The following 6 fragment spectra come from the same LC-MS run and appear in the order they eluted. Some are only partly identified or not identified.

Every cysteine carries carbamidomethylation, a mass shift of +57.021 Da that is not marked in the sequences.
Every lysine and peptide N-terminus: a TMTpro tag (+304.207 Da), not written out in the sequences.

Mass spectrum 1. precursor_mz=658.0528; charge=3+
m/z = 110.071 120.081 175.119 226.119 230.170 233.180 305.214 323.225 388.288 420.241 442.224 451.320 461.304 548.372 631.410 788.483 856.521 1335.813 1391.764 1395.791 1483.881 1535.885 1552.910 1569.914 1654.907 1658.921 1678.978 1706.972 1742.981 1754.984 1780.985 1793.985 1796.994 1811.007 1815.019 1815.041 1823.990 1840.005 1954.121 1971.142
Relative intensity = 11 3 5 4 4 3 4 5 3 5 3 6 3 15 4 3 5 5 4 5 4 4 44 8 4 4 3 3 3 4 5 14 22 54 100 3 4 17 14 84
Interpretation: no peptide assigned
Measured neutral mass: 1971.137 Da

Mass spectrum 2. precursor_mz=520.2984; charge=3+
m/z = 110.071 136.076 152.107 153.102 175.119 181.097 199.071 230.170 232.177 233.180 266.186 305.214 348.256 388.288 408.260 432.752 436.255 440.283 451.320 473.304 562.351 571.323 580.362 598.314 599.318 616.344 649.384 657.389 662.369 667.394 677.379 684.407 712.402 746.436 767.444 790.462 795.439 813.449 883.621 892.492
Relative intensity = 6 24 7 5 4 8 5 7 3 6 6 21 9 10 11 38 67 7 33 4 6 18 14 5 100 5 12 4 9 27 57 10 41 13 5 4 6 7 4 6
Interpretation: MYLTPS[Dehydrated]EK
ID confidence: 60%
Alternative assignments: MYLT[Dehydrated]PSEK, 5%
Measured neutral mass: 1557.873 Da
Peaks accounted for (first sequence): 136.076 -> Imm-Y; 199.071 -> int S[Dehydrated]E; 305.214 -> intact tag; 408.260 -> a1+; 436.255 -> b1+; 451.320 -> y1+; 562.351 -> y2-H2O+; 571.323 -> a2+; 580.362 -> y2+; 599.318 -> b2+; 649.384 -> y3+; 684.407 -> a3+; 712.402 -> b3+; 746.436 -> y4+; 795.439 -> b4-H2O+; 813.449 -> b4+; 892.492 -> b5-H2O+

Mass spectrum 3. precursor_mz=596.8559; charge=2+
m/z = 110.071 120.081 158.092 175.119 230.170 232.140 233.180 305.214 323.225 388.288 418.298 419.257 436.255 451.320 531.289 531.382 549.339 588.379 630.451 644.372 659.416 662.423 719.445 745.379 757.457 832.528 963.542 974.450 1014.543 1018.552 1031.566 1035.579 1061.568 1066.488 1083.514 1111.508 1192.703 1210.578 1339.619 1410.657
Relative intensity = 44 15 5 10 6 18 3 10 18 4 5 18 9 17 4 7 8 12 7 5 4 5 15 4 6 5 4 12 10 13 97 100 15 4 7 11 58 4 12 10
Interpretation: MILGLEGR
ID confidence: 90%
Modified residues: only the fixed ones
Precursor error: +0.2 ppm
Share of listed intensity explained: 25%
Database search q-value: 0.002
Measured neutral mass: 1191.697 Da
Peaks accounted for: 158.092 -> y1-NH3+; 175.119 -> y1+; 232.140 -> y2+; 305.214 -> intact tag; 436.255 -> b1+; 531.289 -> y5+; 549.339 -> b2+; 644.372 -> y6+; 662.423 -> b3+; 719.445 -> b4+; 757.457 -> y7+; 832.528 -> b5+; 1192.703 -> p+

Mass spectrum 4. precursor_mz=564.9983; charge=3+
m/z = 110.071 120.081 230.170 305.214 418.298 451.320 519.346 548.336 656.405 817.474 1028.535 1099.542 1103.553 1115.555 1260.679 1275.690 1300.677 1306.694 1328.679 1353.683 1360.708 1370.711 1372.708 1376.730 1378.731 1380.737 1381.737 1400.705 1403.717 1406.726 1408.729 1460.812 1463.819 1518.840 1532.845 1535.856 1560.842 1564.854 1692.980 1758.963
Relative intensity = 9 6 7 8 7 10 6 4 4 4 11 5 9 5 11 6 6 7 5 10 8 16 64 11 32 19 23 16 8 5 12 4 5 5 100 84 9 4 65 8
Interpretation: no peptide assigned
Measured neutral mass: 1691.973 Da

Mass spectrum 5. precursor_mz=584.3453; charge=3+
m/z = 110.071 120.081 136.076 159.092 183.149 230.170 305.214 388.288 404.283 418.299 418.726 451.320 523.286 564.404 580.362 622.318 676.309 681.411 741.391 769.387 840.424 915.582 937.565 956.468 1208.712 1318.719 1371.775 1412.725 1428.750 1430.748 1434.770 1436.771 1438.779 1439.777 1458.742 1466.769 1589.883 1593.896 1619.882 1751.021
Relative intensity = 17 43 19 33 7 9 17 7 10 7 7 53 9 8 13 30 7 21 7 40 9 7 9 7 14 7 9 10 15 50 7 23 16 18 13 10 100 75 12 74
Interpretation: VGLLLDYEAK, carrying a sodium ion in place of a proton (+21.982 Da) at an undetermined site
ID confidence: 30%
Measured neutral mass: 1750.014 Da
Peaks accounted for: 136.076 -> Imm-Y; 305.214 -> intact tag; 404.283 -> b1+; 451.320 -> y1+; 937.565 -> b6+; 1751.021 -> p+

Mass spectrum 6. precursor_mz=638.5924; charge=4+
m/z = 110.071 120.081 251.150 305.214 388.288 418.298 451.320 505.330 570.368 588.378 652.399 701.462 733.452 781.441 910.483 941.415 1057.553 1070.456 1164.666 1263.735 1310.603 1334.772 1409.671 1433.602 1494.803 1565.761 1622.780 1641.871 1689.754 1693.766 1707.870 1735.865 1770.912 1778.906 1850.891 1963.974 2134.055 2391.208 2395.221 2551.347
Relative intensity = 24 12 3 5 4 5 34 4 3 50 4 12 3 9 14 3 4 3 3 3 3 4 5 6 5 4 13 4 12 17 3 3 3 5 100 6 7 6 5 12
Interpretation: no peptide assigned
Measured neutral mass: 2550.340 Da

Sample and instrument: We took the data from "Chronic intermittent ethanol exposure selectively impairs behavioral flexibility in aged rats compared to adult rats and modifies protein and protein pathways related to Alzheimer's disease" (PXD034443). The sample comes from Rattus norvegicus. Experimental condition: material: hippocampus; time: aged (70 weeks old at start); tmt mix: ethanol gavage and water gavage rats; fraction: 11. Protease for the digest: trypsin. Instrument | Q Exactive HF.